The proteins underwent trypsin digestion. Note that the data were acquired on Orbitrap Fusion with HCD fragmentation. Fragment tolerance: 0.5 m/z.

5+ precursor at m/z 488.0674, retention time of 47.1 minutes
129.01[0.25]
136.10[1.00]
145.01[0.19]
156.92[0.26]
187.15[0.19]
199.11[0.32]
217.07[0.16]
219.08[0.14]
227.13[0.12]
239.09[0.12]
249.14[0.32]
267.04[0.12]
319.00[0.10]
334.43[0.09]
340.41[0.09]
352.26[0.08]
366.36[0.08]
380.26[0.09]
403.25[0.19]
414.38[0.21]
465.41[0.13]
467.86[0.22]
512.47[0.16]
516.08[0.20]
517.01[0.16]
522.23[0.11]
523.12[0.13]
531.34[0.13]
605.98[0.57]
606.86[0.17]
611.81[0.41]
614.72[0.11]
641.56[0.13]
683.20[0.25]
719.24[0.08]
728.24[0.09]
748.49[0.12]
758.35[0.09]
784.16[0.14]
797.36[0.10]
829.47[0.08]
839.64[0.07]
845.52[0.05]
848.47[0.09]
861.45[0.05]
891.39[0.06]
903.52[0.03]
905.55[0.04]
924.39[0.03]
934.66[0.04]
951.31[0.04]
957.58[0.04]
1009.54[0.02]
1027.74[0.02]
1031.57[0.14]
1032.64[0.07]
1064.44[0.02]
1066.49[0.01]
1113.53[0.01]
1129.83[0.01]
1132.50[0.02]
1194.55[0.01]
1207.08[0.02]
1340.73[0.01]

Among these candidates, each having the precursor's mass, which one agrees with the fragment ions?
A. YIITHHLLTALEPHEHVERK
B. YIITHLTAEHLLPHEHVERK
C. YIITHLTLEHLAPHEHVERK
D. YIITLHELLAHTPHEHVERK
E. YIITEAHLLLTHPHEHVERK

Answer: D

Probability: 99%
Fragment ions: 531.34 [y4], 797.36 [y6], 934.66 [y7], 467.86 [y7^2], 1031.57 [y8], 1132.50 [y9], 1340.73 [y11], 784.16 [y13^2], 523.12 [y13^3], 848.47 [y14^2], 611.81 [y15^3], 683.20 [y17^3], 129.01 [y1-H2O], 414.38 [y3-H2O], 839.64 [y14-H2O^2], 249.14 [a2], 136.10 [immonium Y], 1032.64 [y8 isotope]